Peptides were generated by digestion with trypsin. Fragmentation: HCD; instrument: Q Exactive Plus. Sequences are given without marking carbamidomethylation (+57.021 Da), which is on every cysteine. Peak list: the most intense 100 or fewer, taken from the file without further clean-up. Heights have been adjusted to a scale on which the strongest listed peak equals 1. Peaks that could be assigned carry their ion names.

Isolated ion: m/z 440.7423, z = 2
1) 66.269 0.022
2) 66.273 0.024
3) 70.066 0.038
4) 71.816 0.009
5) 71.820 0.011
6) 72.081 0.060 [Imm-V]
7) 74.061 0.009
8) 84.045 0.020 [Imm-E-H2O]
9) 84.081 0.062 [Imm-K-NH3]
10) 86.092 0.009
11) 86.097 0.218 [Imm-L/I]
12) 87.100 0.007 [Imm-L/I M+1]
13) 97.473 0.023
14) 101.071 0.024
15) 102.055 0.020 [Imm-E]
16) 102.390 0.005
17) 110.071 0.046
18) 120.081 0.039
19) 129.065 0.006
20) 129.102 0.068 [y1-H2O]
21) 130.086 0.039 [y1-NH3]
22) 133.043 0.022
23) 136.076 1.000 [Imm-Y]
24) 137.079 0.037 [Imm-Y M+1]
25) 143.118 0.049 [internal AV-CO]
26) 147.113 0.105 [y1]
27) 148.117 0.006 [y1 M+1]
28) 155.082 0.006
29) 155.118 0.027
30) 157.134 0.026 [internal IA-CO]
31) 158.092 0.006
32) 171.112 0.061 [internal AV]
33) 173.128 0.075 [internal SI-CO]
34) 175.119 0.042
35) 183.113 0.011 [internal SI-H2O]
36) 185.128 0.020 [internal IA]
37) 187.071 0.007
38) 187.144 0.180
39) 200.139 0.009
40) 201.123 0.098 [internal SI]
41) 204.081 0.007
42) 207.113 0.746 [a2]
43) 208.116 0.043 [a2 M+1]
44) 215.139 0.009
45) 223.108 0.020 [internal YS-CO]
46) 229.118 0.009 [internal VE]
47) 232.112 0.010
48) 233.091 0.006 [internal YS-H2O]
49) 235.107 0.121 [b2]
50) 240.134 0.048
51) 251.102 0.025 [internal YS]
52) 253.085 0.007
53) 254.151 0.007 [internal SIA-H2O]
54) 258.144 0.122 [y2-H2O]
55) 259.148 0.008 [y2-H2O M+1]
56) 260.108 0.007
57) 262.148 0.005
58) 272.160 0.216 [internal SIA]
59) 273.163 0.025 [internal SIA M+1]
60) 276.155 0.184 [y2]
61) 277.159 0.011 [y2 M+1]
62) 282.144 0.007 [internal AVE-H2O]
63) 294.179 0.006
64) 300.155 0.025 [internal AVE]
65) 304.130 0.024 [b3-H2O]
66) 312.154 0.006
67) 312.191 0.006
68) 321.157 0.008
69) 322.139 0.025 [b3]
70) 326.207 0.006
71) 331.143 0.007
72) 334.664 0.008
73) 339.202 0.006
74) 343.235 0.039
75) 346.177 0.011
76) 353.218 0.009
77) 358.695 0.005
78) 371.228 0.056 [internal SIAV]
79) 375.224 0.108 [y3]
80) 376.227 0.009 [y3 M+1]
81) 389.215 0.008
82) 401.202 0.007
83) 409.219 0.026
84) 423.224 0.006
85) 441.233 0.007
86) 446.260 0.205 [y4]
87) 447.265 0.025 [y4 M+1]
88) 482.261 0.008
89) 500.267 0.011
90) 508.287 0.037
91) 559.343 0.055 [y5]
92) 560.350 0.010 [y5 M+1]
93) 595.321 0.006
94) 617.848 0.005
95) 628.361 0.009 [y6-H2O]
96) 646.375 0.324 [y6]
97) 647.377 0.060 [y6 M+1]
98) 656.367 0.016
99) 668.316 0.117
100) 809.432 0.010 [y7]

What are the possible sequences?
AYSIAVEK (confidence 99%)

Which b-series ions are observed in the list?
b2 and b3.

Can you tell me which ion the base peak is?
The peak at m/z 136.076 is Imm-Y: the immonium ion of tyrosine.